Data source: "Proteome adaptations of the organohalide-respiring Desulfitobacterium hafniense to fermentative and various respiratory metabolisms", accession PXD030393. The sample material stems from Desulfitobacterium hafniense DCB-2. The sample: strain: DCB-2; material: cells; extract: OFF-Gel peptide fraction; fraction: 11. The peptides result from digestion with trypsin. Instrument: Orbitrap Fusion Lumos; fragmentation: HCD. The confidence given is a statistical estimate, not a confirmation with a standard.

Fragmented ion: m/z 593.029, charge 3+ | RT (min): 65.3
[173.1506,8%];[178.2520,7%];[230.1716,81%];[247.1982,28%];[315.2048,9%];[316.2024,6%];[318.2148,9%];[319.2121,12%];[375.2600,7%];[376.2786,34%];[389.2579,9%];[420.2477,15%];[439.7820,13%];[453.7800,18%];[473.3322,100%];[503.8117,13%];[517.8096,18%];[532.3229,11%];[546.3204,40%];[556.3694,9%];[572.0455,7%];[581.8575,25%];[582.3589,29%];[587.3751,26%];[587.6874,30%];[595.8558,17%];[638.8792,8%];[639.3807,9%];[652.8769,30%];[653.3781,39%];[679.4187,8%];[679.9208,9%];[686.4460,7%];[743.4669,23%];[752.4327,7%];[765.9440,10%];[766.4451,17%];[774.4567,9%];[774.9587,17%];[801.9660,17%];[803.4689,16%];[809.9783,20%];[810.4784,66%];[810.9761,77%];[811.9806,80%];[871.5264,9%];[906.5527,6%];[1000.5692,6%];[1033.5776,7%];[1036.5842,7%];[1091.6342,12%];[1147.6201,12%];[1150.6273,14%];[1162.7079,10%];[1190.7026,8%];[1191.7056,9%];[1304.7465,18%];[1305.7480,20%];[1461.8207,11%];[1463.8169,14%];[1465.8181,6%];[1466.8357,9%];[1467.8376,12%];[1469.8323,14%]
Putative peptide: [TMT6plex]-W[Trp->Kynurenin]K[TMT6plex]EQGVNPK[TMT6plex]
Match probability: 0.90
Competing matches: none
Taxon: Desulfitobacterium hafniense
Stretches of unproven order: none
Matched peaks: 230.1716 [tag ion]; 376.2786 [y1]; 389.2579 [b2²⁺]; 420.2477 [b1]; 453.7800 [b3²⁺]; 473.3322 [y2]; 517.8096 [b4²⁺]; 546.3204 [b5²⁺]; 587.3751 [y3]; 595.8558 [b6²⁺]; 652.8769 [b7²⁺]; 653.3781 [b7²⁺ isotope]; 679.4187 [y8²⁺]; 679.9208 [y8²⁺ isotope]; 686.4460 [y4]; 743.4669 [y5]; 871.5264 [y6]; 906.5527 [b3]; 1000.5692 [y7]; 1091.6342 [b5]; 1162.7079 [a6]; 1190.7026 [b6]; 1191.7056 [b6 isotope]; 1304.7465 [b7]; 1305.7480 [b7 isotope]